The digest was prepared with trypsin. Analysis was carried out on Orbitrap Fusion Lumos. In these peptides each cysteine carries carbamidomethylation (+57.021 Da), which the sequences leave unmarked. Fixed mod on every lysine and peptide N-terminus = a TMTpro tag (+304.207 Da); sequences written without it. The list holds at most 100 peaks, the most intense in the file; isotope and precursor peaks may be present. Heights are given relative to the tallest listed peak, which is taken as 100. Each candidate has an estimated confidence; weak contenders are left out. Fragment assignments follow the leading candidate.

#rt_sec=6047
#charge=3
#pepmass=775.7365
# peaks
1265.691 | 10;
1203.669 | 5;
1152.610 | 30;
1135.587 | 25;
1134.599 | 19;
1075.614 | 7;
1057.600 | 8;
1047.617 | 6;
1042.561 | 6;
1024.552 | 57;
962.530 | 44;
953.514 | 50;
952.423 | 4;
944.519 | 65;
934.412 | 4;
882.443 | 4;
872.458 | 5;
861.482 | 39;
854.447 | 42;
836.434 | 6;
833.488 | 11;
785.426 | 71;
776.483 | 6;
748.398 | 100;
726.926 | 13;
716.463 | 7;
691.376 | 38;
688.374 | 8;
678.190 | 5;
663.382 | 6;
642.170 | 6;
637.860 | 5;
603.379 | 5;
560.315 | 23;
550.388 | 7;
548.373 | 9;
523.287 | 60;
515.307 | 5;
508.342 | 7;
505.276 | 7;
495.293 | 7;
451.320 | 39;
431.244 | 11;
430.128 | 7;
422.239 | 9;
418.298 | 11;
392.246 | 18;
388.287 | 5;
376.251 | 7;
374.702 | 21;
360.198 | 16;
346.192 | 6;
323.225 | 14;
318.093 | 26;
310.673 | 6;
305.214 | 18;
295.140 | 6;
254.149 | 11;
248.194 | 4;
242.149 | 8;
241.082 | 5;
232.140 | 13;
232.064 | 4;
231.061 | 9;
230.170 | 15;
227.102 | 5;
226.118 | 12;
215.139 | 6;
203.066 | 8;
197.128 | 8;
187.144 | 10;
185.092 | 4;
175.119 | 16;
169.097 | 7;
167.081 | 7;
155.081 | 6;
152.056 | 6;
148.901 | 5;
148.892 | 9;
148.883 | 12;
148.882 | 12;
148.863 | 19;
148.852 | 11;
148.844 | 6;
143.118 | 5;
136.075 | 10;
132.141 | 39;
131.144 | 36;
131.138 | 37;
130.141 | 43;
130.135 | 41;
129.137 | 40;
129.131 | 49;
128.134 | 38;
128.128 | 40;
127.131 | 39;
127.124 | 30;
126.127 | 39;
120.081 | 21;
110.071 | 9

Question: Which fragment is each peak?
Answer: 175.119 y1, 232.140 y2, 360.198 y3, 560.315 y5, 688.374 y6, 785.426 y7, 952.423 y8, 392.246 b1, 523.287 b2, 691.376 b4, 748.398 b5, 861.482 b6, 962.530 b7, 1075.614 b8, 1203.669 b9, 854.447 y8-H3PO4, 934.412 y8-H2O, 953.514 y9-H3PO4, 1024.552 y10-H3PO4, 1152.610 y11-H3PO4, 1265.691 y12-H3PO4, 505.276 b2-H2O, 944.519 b7-H2O, 1057.600 b8-H2O, 495.293 a2, 663.382 a4, 833.488 a6, 1047.617 a8, 169.097 internal PA, 187.144 internal LT-CO, 197.128 internal LT-H2O, 215.139 internal LT, 226.118 internal PQ, 242.149 internal LQ, 305.214 tag ion, 126.127 tag reporter, 127.124 tag reporter, 127.131 tag reporter, 128.128 tag reporter, 128.134 tag reporter, 129.131 tag reporter, 129.137 tag reporter, 130.135 tag reporter, 130.141 tag reporter, 131.138 tag reporter, 131.144 tag reporter, 132.141 tag reporter

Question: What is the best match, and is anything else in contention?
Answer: SMPAGLTLQAVS(ph)PQSLQGR, high, 99%

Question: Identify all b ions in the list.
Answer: b1, b2, b4, b5, b6, b7, b8 and b9.

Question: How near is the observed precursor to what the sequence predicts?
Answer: theoretical_mz=775.7368; error=-0.3 ppm.